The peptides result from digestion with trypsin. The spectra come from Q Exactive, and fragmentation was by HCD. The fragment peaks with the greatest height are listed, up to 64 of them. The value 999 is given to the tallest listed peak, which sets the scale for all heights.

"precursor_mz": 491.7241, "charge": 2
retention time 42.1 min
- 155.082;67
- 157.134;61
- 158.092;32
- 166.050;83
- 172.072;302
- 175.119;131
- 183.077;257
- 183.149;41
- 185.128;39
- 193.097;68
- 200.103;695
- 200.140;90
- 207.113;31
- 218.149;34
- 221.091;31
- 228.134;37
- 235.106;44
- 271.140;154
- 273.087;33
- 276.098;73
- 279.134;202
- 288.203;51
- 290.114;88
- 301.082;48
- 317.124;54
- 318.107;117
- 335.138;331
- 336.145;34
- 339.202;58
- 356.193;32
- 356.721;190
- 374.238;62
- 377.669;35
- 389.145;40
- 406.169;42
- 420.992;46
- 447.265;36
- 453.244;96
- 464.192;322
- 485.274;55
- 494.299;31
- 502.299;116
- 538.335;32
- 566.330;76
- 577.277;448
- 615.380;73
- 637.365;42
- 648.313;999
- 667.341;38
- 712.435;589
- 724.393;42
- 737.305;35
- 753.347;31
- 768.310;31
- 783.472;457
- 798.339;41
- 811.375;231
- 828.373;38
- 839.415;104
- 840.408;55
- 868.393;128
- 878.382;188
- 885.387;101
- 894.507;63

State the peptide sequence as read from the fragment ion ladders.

Precursor record: m/z 491.7241 | charge 2+ | neutral mass 981.434 Da.

y series from the C-terminal end, starting value H2O + H+ (19.018):
y1 175.119: +156.101 = R
y3 464.192: +289.073 = a gap consistent with C(+57.02) + E
y4 577.277: +113.085 = L/I
y5 648.313: +71.036 = A
y6 811.375: +163.062 = Y
y7 868.393: +57.018 = G
Delta (MH+ - last y): 114.05 = N

b ions: N-terminus first, starting mass one proton (1.007):
b2 172.072: +171.065 = a gap consistent with G + N
b3 335.138: +163.066 = Y
b4 406.169: +71.031 = A

From these steps alone: NGYAL{289.073}R. L is written for L/I.

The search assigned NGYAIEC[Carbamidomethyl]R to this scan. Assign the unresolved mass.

The gap of 289.073 is EC[Carbamidomethyl], calculated 289.073.
Peptide mass: 981.434 Da (calculated).

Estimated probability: 0.99
Explained peaks: y1-NH3 (158.092) | b2 (172.072) | y1 (175.119) | b3-H2O (317.124) | b3-NH3 (318.107) | b3 (335.138) | b4-NH3 (389.145) | b4 (406.169) | y3 (464.192) | y4 (577.277) | y5 (648.313) | y6 (811.375) | y7 (868.393)